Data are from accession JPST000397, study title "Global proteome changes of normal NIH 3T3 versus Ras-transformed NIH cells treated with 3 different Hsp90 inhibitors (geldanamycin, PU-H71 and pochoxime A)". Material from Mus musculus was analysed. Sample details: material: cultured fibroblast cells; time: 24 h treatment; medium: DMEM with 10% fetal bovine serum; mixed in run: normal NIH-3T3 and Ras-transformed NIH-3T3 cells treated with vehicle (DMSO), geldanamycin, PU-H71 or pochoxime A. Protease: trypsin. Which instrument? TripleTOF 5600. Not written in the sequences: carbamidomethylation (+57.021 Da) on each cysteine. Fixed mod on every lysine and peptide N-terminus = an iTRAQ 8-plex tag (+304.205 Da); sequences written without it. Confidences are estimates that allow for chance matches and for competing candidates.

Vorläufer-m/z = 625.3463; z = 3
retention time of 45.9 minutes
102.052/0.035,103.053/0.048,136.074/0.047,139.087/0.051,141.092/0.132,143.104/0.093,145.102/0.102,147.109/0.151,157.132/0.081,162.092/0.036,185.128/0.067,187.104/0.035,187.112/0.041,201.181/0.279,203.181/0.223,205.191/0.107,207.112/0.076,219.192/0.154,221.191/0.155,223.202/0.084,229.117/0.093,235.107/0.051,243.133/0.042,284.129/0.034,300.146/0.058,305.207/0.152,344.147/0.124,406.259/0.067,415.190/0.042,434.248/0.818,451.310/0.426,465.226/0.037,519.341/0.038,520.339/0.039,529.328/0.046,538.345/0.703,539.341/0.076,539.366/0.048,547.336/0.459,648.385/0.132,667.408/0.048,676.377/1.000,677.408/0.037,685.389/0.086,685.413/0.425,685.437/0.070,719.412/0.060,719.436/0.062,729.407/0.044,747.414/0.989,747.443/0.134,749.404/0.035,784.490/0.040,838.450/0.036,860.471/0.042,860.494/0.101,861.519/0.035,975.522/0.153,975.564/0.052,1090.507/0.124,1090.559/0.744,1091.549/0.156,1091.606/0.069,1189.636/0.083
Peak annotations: b3 (676.377), b4 (747.414), b1 (434.248), b7 (1090.559), y2 (538.345), b2 (547.336), y1 (451.310), y3 (685.413), b6 (975.522), a3 (648.385), b5 (860.494), internal-LD (229.117), b8 (1189.636), internal-AL-CO (157.132), internal-FS-CO (207.112), a1 (406.259), internal-AL (185.128), internal-FS (235.107), y3-H2O (667.408), b2-H2O (529.328), b4-H2O (729.407), internal-LE (243.133), y4 (784.490), y2-H2O (520.339), a2 (519.341)
Possible identities:
1. ELEALDDVFSK 99%
Elemental formula: C70[13C]14H136N18[15N]2O27
Theoretical neutral mass: 1873.0294 Da
Bond coverage: 10 of 10
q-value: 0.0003
Taxon: Mus musculus
Observed mass: 1873.017 Da
Residues the ladder does not order: none